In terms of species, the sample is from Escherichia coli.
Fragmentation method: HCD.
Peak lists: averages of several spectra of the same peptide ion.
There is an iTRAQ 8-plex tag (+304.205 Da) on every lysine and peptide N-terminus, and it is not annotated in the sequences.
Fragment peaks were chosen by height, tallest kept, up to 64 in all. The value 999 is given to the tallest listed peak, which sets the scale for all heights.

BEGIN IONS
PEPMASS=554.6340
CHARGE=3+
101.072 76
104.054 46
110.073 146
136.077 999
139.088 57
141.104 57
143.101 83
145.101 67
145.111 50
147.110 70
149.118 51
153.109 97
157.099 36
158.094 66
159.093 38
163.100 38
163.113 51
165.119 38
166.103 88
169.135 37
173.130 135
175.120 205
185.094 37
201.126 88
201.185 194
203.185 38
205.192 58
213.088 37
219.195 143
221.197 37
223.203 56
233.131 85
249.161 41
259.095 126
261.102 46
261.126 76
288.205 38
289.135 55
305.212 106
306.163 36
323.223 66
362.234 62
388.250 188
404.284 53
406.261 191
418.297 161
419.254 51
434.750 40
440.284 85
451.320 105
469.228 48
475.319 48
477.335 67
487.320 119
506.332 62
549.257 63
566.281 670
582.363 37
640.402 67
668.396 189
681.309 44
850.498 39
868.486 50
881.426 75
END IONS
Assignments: 175.120 y1 +R; 306.163 y2 +M; 469.228 y3 +Y; 566.281 y4 +P; 681.309 y5 +D; 881.426 y7 +SL; 406.261 b1 +T; 668.396 b3 +VY; 158.094 y1-NH3; 289.135 y2-NH3; 549.257 y4-NH3; 487.320 b2-H2O; 850.498 b5-H2O; 477.335 a2; 640.402 a3; 173.130 int. LS-CO; 185.094 int. DP-CO; 201.126 int. LS; 213.088 int. DP; 233.131 int. PY-CO; 261.126 int. PY; 104.054 Imm-M; 136.077 Imm-Y; 305.212 tag ion
Candidates, best first:
* TVYLSLDPYMR [secure]
Calculated mass: 1660.8801 Da
Explained intensity: 55%
Cleavages seen: 8 of 10
Source protein: NADPH-dependent curcumin reductase (curA, P76113)
Protein's organism: Escherichia coli